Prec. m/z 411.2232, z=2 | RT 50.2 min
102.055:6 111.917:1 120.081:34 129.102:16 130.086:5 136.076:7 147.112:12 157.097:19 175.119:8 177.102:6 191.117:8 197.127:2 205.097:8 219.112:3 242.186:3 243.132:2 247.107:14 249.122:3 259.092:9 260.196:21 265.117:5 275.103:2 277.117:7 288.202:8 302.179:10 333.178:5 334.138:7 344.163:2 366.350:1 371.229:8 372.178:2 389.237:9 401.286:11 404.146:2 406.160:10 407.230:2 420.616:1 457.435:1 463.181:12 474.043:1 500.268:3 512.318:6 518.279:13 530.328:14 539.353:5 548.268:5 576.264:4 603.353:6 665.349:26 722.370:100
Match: VGFEELK [0.99]
Modifications: none; Intensity explained: 73%; Cleavages seen: 6 of 6; Measured neutral mass: 820.432 Da; Order not fixed by the main ion series: none
Fragment assignments:
  722.370 y6
  120.081 imm. F
  665.349 y5
  260.196 y2
  157.097 b2
  129.102 a2
  518.279 y4
  463.181 int(GFEE)
  147.112 y1
  406.160 int(FEE)
  389.237 y3
  259.092 int(EE)
  371.229 y3-18
  205.097 int(GF)
  334.138 int(GFE)
  277.117 int(FE)
  177.102 int(GF-28)
  102.055 imm. E
  333.178 y5^2
  130.086 y1-17
  500.268 y4-18
  242.186 y2-18
  249.122 int(FE-28)
  372.178 int(EEL)
  243.132 int(EL)

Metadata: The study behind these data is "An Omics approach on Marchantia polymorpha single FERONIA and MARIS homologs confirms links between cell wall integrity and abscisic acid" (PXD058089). The sample was obtained from Marchantia polymorpha. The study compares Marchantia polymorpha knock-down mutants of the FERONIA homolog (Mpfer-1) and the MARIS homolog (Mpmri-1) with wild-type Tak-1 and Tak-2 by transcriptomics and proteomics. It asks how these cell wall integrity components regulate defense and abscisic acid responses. Proteolysis was carried out with trypsin. Recorded with HCD fragmentation (instrument: Q Exactive Plus).